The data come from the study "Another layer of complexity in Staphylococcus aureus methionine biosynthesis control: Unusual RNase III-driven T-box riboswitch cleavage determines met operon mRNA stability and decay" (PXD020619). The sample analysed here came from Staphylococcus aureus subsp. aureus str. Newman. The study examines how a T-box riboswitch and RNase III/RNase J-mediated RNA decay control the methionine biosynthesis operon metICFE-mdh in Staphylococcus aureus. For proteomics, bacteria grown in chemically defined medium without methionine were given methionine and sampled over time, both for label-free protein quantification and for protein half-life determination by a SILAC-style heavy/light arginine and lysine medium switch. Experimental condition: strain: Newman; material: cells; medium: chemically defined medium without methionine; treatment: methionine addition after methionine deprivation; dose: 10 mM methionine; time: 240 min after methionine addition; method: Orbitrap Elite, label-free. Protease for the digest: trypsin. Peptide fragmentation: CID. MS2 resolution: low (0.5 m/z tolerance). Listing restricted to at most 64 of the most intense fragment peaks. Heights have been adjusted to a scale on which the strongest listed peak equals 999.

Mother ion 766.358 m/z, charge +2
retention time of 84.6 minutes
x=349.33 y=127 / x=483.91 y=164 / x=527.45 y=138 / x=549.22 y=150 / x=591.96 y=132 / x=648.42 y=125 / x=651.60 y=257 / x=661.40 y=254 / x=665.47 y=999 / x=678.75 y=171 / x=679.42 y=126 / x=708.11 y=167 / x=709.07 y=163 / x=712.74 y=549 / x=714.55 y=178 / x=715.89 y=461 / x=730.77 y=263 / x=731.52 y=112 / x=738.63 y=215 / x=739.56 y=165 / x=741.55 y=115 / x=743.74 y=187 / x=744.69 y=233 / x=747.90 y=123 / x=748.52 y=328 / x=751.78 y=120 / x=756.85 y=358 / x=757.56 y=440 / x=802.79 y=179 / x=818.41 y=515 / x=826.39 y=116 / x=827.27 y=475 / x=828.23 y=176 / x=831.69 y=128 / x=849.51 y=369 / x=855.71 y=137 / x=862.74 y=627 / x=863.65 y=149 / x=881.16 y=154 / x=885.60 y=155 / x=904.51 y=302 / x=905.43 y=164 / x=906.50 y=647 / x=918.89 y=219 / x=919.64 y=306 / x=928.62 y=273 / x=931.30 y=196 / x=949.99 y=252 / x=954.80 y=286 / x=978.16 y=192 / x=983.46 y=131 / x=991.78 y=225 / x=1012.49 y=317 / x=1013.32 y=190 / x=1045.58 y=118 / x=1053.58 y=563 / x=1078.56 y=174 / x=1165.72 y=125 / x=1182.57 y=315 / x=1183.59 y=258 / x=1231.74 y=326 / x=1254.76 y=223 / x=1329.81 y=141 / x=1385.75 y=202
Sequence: AMFEFGHYTVAMK 99%
Elemental formula: C71H102N16O18S2
Protein: Haloacid dehalogenase-like hydrolase (NWMN_2054, A0A0H3K9Q4)
Residues whose order the peaks leave open: A1-M2, H7-Y8, T9-V10
Annotation: y11++ at 665.47 | y8 at 906.50 | y9 at 1053.58 | precursor-H2O++ at 757.56 | y7 at 849.51 | y10 at 1182.57 | b11 at 1254.76 | b12 at 1385.75 | y5 at 549.22 | y11 at 1329.81 | y9++ at 527.45 | y10++ at 591.96 | b8 at 983.46 | y3 at 349.33